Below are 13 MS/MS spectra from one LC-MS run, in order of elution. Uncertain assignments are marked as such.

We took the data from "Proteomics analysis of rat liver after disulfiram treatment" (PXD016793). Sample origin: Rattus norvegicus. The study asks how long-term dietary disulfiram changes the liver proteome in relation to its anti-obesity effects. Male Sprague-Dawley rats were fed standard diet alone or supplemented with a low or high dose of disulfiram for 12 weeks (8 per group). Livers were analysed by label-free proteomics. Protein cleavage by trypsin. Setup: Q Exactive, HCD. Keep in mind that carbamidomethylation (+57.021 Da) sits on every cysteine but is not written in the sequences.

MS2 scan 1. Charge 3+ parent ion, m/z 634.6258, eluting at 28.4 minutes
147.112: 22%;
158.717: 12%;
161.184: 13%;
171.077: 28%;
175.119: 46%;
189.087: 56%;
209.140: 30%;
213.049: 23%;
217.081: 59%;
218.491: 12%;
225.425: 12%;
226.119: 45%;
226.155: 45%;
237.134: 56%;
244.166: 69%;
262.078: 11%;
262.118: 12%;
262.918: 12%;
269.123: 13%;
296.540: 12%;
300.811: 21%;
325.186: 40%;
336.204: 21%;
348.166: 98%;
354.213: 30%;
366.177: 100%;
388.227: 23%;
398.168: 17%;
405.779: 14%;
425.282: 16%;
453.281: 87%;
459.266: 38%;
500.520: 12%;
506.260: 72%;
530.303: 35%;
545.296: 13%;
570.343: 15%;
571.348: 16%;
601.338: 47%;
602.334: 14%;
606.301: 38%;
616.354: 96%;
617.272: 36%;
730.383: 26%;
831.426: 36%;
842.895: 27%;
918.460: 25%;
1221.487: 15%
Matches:
- TDSECRPHSTEAAAAAAR as its M+1 isotope: very strong, 99%
Intensity explained: 26%
Stretches of unproven order: T1-D2, S3-H8
Explained peaks: 175.12 (y1) | 189.09 (a2) | 217.08 (b2) | 388.23 (y4) | 459.27 (y5) | 530.30 (y6) | 601.34 (y7) | 730.38 (y8) | 831.43 (y9) | 842.90 (y16++) | 918.46 (y10)

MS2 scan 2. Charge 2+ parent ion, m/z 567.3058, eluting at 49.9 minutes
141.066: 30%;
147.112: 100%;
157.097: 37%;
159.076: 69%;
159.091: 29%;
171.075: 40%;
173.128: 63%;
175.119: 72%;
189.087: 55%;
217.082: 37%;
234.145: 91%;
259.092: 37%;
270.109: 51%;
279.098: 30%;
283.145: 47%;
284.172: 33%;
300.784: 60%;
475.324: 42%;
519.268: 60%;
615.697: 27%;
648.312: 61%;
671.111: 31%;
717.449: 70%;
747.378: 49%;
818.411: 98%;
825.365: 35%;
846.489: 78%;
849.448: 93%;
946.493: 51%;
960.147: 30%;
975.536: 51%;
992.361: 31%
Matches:
- ASEEEIKLSK: very strong, 99%
Intensity explained: 34%
Specificity: one end was not made by the enzyme
Stretches of unproven order: A1-S2, E5-I6, K7-L8
Explained peaks: 141.07 (b2-H2O) | 147.11 (y1) | 159.08 (b2) | 234.15 (y2) | 270.11 (b3-H2O) | 475.32 (y4) | 717.45 (y6) | 846.49 (y7) | 975.54 (y8)

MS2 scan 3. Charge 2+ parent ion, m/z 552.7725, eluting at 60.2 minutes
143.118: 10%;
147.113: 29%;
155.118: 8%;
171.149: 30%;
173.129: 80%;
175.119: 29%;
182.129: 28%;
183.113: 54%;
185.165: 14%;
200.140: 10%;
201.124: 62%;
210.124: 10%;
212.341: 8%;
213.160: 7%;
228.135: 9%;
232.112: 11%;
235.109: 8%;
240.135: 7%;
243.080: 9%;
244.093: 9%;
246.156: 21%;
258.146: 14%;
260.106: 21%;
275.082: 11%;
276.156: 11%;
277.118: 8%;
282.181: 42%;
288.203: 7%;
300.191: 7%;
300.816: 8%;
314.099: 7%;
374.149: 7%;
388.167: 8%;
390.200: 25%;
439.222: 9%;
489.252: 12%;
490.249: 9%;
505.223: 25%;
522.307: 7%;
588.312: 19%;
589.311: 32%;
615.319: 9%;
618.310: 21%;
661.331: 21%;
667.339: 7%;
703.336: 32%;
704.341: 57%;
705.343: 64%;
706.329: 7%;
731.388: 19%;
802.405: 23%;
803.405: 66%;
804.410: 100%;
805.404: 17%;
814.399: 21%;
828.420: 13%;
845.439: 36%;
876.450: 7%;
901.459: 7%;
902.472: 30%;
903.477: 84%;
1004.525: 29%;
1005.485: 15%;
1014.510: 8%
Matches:
- VCNLIDS[Formyl]GAK: strong, 85%
Intensity explained: 23%
Stretches of unproven order: S7-A9
Explained peaks: 147.11 (y1) | 200.14 (y2-H2O) | 201.12 (y2-NH3) | 232.11 (a2) | 244.09 (int S[Formyl]GA) | 258.15 (y3-NH3) | 260.11 (b2) | 374.15 (b3) | 388.17 (int CNL) | 390.20 (y4) | 505.22 (y5) | 618.31 (y6) | 731.39 (y7) | 828.42 (y8-NH3) | 845.44 (y8) | 1005.49 (y9)

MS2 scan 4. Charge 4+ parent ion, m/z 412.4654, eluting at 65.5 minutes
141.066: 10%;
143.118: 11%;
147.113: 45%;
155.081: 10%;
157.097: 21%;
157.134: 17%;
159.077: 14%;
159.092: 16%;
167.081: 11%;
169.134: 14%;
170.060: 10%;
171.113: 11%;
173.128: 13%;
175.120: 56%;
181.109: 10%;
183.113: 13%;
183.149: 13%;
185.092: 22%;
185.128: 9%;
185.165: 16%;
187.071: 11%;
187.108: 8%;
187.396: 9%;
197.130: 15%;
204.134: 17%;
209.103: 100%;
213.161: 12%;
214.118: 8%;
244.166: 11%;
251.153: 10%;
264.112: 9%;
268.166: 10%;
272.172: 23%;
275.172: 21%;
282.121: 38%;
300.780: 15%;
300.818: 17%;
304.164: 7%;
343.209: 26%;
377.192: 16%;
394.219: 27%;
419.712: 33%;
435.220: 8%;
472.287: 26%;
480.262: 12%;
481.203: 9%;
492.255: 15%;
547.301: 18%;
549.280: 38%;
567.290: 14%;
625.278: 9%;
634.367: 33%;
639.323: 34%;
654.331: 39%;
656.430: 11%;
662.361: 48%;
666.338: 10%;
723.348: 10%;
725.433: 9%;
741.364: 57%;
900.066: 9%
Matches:
- SGHPLGLFPSSSHAPR: very strong, 99%
Intensity explained: 37%
Specificity: one end was not made by the enzyme
Stretches of unproven order: S1-H3, P4-L5
Explained peaks: 175.12 (y1) | 264.11 (b3-H2O) | 268.17 (int PLG) | 272.17 (y2) | 282.12 (b3) | 343.21 (y3) | 419.71 (y8++) | 480.26 (y4) | 492.26 (b5) | 549.28 (b6) | 634.37 (a7) | 654.33 (y6) | 662.36 (b7) | 723.35 (y7-H2O) | 741.36 (y7)

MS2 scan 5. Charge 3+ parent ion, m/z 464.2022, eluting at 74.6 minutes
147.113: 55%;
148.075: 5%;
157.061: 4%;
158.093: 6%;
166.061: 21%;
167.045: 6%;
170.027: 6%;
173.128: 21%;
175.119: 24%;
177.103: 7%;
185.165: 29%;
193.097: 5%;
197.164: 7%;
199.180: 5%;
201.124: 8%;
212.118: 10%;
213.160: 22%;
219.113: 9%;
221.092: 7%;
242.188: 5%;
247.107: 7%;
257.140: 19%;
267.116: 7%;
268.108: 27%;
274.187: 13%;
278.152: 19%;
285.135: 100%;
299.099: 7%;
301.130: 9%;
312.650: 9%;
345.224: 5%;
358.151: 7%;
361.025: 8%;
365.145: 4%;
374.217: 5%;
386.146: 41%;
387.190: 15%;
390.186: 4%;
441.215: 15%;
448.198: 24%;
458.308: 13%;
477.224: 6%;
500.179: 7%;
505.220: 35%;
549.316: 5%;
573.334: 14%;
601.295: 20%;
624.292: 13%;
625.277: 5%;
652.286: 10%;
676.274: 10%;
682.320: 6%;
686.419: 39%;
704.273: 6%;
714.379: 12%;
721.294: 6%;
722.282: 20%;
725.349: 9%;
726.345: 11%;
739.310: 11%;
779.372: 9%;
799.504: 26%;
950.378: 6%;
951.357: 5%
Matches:
- FHYGFN[Ammonia-loss]SNYMK: weak, 50%
- FHYGFNSN[Ammonia-loss]YMK: very weak, 25%
Explained peaks, taking the likeliest candidate: 147.11 (y1) | 257.14 (a2) | 278.15 (y2) | 285.14 (b2) | 299.10 (int N[Ammonia-loss]SN) | 358.15 (int HYG) | 365.15 (int SNY) | 441.22 (y3) | 448.20 (b3) | 477.22 (a4) | 505.22 (b4) | 624.29 (a5) | 652.29 (b5) | 721.29 (y6-H2O) | 722.28 (y6-NH3) | 739.31 (y6) | 950.38 (b8)

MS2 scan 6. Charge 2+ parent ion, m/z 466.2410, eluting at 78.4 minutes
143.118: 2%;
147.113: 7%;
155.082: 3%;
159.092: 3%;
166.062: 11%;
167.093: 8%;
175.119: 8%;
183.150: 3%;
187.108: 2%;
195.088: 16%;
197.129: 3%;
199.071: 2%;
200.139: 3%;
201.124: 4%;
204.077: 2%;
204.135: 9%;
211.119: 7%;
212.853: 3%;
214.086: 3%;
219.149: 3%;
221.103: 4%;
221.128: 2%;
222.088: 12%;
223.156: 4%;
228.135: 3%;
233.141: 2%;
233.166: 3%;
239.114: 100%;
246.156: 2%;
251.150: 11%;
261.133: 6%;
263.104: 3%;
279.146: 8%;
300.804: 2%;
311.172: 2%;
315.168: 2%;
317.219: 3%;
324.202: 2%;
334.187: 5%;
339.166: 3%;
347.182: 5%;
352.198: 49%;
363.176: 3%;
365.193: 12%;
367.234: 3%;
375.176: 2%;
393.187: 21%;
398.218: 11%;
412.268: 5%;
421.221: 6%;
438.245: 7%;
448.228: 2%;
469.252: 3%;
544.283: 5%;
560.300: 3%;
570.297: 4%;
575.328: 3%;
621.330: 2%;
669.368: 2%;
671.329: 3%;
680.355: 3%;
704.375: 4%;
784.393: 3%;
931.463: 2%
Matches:
- FDVTAGHGK: strong, 85%
Intensity explained: 15%
Specificity: one end was not made by the enzyme
Stretches of unproven order: G6-H7
Explained peaks: 147.11 (y1) | 187.11 (y2-NH3) | 204.14 (y2) | 263.10 (b2) | 393.19 (b8++) | 398.22 (y4) | 469.25 (y5) | 570.30 (y6) | 669.37 (y7) | 784.39 (y8) | 931.46 (prec)

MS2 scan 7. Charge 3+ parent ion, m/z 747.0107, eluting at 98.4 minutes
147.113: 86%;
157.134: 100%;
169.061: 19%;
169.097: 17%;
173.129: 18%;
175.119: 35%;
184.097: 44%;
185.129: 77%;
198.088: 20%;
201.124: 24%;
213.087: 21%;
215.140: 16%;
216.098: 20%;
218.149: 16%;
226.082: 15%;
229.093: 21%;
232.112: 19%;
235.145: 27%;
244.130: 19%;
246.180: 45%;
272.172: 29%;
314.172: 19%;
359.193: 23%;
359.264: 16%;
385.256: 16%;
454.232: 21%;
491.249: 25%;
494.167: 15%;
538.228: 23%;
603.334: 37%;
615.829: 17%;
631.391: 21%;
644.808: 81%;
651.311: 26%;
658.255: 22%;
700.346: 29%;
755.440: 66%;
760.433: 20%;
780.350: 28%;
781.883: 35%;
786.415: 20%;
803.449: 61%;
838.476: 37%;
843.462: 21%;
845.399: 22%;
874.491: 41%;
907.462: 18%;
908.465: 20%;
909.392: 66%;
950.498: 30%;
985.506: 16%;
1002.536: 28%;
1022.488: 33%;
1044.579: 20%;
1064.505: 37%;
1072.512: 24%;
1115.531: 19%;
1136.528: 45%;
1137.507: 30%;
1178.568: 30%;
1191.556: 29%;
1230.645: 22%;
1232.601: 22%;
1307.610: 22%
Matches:
- EGGGNNFYGEEM[Oxidation]VHALEQLK as its M+1 isotope: weak, 60%
Explained peaks: 147.11 (y1) | 169.06 (b2-H2O) | 216.10 (a3) | 226.08 (b3-H2O) | 658.26 (b7-H2O) | 700.35 (y12++) | 781.88 (y13++) | 838.48 (y7)

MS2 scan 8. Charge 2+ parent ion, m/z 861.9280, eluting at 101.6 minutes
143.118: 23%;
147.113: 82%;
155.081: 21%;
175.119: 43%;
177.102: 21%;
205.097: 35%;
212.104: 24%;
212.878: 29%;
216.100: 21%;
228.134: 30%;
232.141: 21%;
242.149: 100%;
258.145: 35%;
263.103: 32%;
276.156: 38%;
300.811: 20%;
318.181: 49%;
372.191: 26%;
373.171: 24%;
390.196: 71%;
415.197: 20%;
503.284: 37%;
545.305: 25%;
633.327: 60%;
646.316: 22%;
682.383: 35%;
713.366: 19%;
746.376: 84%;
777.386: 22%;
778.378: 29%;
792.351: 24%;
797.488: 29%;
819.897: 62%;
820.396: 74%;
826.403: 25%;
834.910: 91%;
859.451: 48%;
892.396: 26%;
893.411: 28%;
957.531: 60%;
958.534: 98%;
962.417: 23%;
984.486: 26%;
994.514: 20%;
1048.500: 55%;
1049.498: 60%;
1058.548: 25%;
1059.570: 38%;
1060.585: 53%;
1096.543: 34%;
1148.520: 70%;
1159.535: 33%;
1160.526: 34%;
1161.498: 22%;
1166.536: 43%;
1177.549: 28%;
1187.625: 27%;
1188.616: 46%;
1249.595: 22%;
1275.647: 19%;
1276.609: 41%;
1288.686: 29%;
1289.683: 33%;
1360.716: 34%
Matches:
- GFLQVQ[Deamidated]GVDGSPEM[Oxidation]LK as its M+1 isotope: strong, 90%
Intensity explained: 22%
Stretches of unproven order: G1-F2, G7-D9, G10-S11, P12-L15
Explained peaks: 147.11 (y1) | 177.10 (a2) | 205.10 (b2) | 318.18 (b3) | 545.31 (b5) | 633.33 (y5) | 713.37 (b7-H2O) | 777.39 (y7) | 984.49 (b10-H2O) | 1048.50 (y10) | 1049.50 (y10 iso1) | 1159.54 (y11-H2O) | 1177.55 (y11) | 1276.61 (y12)

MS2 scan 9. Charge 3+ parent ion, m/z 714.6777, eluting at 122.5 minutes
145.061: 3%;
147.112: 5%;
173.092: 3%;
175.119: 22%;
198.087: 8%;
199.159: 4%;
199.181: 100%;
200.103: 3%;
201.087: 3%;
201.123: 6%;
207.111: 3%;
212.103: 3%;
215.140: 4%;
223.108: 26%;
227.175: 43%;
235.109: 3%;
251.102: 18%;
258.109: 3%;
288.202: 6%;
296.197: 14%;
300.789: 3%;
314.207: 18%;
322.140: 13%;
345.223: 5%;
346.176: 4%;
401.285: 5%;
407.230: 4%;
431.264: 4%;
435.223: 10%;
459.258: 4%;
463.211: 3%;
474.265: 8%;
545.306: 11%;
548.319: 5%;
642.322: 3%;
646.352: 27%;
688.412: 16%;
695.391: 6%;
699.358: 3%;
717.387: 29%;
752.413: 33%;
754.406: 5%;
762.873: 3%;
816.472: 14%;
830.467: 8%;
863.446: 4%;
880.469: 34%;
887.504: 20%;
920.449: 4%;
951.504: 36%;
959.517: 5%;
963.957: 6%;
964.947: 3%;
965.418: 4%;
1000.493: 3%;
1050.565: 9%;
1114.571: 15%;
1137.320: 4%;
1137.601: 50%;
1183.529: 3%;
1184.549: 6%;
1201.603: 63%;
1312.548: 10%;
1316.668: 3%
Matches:
- GSASSDLELTEAELATAEAVR with a sodium ion in place of a proton (+21.982 Da) (unlocalised): strong, 90%
Explained peaks: 145.06 (b2) | 175.12 (y1) | 198.09 (b3-H2O) | 345.22 (y3) | 407.23 (y8-NH3++) | 474.27 (y4) | 545.31 (y5) | 646.35 (y6) | 717.39 (y7) | 762.87 (y14++) | 830.47 (y8) | 920.45 (y17++) | 959.52 (y9) | 963.96 (y18++) | 965.42 (b10-H2O) | 1183.53 (b12) | 1312.55 (b13)

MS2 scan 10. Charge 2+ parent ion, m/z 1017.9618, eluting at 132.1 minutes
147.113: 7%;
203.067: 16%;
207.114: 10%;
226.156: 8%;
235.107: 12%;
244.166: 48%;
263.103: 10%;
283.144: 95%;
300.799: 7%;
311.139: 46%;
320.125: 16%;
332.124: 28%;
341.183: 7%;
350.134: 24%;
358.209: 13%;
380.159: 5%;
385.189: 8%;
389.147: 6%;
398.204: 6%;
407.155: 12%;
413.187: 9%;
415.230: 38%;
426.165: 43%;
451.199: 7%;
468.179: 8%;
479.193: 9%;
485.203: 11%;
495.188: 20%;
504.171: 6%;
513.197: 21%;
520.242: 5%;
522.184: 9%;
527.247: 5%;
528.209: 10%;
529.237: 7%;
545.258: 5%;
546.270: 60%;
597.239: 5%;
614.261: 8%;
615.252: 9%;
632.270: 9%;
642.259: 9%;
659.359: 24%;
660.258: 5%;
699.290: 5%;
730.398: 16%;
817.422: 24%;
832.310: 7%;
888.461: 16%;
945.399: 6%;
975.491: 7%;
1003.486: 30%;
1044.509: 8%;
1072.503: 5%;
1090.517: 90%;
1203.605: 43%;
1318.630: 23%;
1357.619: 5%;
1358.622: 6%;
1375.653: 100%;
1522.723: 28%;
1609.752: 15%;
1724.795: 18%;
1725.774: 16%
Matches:
- YFDSFGDLSS[Formyl]ASAIMGNPK: moderate, 70%
- YFDSFGDLS[Formyl]SASAIMGNPK: very weak, 20%
Explained peaks, taking the likeliest candidate: 147.11 (y1) | 203.07 (int DS) | 207.11 (int SF-CO) | 226.16 (y2-H2O) | 235.11 (int SF) | 244.17 (y2) | 263.10 (int FD) | 283.14 (a2) | 311.14 (b2) | 320.13 (int FGD) | 332.12 (int FDS-H2O) | 341.18 (y3-NH3) | 350.13 (int FDS) | 358.21 (y3) | 398.20 (y4-NH3) | 407.16 (int DSFG) | 415.23 (y4) | 426.17 (b3) | 485.20 (a4) | 495.19 (b4-H2O) | 513.20 (b4) | 546.27 (y5) | 642.26 (b5-H2O) | 659.36 (y6) | 730.40 (y7) | 817.42 (y8) | 832.31 (b7) | 888.46 (y9) | 945.40 (b8) | 1003.49 (y10) | 1072.50 (y11-H2O) | 1090.52 (y11) | 1203.61 (y12) | 1318.63 (y13) | 1358.62 (y14-NH3) | 1375.65 (y14) | 1522.72 (y15) | 1609.75 (y16) | 1724.80 (y17)

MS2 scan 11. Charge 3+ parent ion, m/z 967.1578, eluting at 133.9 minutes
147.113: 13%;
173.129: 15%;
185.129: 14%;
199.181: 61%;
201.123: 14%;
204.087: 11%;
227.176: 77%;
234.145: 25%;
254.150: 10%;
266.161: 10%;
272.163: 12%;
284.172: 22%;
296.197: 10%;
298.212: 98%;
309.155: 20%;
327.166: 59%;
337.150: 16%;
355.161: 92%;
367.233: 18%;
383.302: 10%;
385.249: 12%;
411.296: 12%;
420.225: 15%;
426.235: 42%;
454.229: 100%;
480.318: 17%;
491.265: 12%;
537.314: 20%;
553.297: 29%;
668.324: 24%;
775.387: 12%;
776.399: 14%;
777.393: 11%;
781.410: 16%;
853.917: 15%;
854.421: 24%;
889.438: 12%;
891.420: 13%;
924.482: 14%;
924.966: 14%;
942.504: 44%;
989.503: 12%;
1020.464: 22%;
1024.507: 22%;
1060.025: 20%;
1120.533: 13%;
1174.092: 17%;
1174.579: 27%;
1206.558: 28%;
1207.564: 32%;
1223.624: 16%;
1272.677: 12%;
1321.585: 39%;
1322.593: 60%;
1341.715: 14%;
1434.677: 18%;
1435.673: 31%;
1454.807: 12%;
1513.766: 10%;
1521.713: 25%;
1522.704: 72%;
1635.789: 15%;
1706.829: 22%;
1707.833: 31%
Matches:
- [Glu->pyro-Glu]-EGSVVVDLAAEAGGNFETTKPGELYVHK: weak, 40%
Explained peaks: 147.11 (y1) | 266.16 (y2-H2O) | 284.17 (y2) | 298.21 (int VVV) | 327.17 (a4) | 337.15 (b4-H2O) | 355.16 (b4) | 426.24 (a5) | 454.23 (b5) | 553.30 (b6) | 668.32 (b7) | 781.41 (b8) | 942.50 (y8) | 1024.51 (y19++) | 1060.03 (y20++) | 1174.09 (y22++) | 1223.62 (y23++)

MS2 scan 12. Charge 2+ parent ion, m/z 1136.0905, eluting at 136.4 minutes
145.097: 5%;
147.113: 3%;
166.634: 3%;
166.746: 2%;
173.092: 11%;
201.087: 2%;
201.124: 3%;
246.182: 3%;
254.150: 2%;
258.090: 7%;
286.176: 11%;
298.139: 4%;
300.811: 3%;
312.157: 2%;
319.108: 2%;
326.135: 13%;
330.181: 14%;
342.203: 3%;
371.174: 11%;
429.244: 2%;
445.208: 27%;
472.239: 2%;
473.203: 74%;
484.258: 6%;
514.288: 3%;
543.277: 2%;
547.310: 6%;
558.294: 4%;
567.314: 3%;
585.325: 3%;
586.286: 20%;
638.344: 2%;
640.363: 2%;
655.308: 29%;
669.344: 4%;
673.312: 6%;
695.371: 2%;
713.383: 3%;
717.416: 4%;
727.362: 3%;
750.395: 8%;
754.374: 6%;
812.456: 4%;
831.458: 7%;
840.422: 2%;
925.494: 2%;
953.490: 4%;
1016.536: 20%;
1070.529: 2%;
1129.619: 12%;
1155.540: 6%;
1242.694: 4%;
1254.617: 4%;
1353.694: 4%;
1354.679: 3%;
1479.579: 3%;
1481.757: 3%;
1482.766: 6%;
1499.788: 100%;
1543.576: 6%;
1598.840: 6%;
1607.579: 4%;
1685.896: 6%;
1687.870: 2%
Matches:
- [Glu->pyro-Glu]-EDVFLSVPCILGQNGISDVVK: moderate, 75%
Explained peaks: 147.11 (y1) | 201.12 (int LS) | 246.18 (y2) | 258.09 (int PC) | 298.14 (a3) | 326.14 (b3) | 371.17 (int PCI) | 445.21 (a4) | 473.20 (b4) | 484.26 (int PCIL) | 547.31 (y5) | 558.29 (a5) | 586.29 (b5) | 655.31 (b6-H2O) | 673.31 (b6) | 717.42 (y7) | 750.40 (y14++) | 754.37 (b7-H2O) | 831.46 (y8) | 1016.54 (y10) | 1129.62 (y11) | 1242.69 (y12) | 1481.76 (y14-H2O) | 1482.77 (y14-NH3) | 1499.79 (y14) | 1598.84 (y15) | 1685.90 (y16)

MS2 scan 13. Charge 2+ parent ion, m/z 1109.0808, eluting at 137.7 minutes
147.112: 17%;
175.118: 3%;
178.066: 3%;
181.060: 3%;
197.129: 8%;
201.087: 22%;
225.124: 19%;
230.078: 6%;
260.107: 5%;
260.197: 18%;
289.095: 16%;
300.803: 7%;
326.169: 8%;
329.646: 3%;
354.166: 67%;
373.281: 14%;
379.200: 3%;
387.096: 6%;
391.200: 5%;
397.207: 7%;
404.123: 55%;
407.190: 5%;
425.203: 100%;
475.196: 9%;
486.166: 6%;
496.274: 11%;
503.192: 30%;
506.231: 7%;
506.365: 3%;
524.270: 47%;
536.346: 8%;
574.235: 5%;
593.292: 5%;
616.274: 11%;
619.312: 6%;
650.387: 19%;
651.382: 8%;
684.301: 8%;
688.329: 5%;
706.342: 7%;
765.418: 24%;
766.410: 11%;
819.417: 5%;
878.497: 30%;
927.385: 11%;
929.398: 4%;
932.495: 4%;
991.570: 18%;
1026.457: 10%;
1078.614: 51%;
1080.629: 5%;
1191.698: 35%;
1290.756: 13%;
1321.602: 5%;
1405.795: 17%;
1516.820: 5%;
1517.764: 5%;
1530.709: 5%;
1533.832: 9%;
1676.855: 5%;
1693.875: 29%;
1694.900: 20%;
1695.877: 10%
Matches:
- [Glu->pyro-Glu]-ELEAVCQDVLSLLDNYLIK: moderate, 75%
Explained peaks: 147.11 (y1) | 197.13 (a2) | 201.09 (int EA) | 225.12 (b2) | 230.08 (int DN) | 260.11 (int VC) | 260.20 (y2) | 289.10 (int CQ) | 326.17 (a3) | 354.17 (b3) | 373.28 (y3) | 391.20 (int NYL) | 397.21 (a4) | 404.12 (int CQD) | 407.19 (b4-H2O) | 425.20 (b4) | 496.27 (a5) | 503.19 (int VCQD) | 524.27 (b5) | 536.35 (y4) | 650.39 (y5) | 684.30 (b6) | 765.42 (y6) | 878.50 (y7) | 927.39 (b8) | 932.50 (y16++) | 991.57 (y8) | 1026.46 (b9) | 1078.61 (y9) | 1191.70 (y10) | 1290.76 (y11) | 1405.80 (y12) | 1516.82 (y13-NH3) | 1676.86 (y14-NH3) | 1693.88 (y14)